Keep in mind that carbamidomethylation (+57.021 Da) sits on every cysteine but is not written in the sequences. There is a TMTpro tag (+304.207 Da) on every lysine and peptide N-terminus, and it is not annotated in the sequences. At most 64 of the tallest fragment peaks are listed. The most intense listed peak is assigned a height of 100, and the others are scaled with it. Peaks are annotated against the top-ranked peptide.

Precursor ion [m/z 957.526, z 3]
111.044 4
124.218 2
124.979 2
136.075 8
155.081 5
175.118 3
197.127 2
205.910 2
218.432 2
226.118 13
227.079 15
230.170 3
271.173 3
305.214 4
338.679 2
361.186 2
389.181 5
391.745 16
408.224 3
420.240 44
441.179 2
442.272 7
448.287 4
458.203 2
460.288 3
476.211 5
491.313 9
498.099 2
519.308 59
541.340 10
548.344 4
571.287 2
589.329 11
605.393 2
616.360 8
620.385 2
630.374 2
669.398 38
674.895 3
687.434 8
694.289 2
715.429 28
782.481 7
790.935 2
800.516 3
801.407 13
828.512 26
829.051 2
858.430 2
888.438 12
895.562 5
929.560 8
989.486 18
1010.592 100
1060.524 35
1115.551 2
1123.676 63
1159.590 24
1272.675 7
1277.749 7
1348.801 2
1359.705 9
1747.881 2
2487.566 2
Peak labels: 175.12 -> y1 +R, 460.29 -> y4 +AIT, 589.33 -> y5 +E, 801.41 -> y7 +PD, 888.44 -> y8 +S, 989.49 -> y9 +T, 1060.52 -> y10 +A, 1159.59 -> y11 +V, 1272.68 -> y12 +L, 1359.71 -> y13 +S, 1747.88 -> y17, 442.27 -> b1 +H, 541.34 -> b2 +V, 271.17 -> b2 2+, 669.40 -> b3 +Q, 782.48 -> b4 +I, 391.75 -> b4 2+, 895.56 -> b5 +L, 448.29 -> b5 2+, 1010.59 -> b6 +D, 1123.68 -> b7 +L, 1277.75 -> b9 +PG, 674.90 -> b10 2+ +A, 630.37 -> b9-H2O 2+, 790.94 -> b12-H2O 2+, 155.08 -> internal PG, 226.12 -> internal PGA, 389.18 -> internal PGAY, 476.21 -> internal PGAYS, 136.08 -> imm(Y), 305.21 -> cleaved tag
Candidate sequences:
1. HVQILDLPGAYSLVATSPDEAITR [very strong]
PTMs: only the fixed ones
Elemental formula: C122[13C]7H209N31[15N]2O40

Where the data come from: Protein digestion was performed with trypsin. Instrument = Orbitrap Exploris 480. Fragment m/z values are singly charged equivalents where a charge could be assigned, and as recorded otherwise.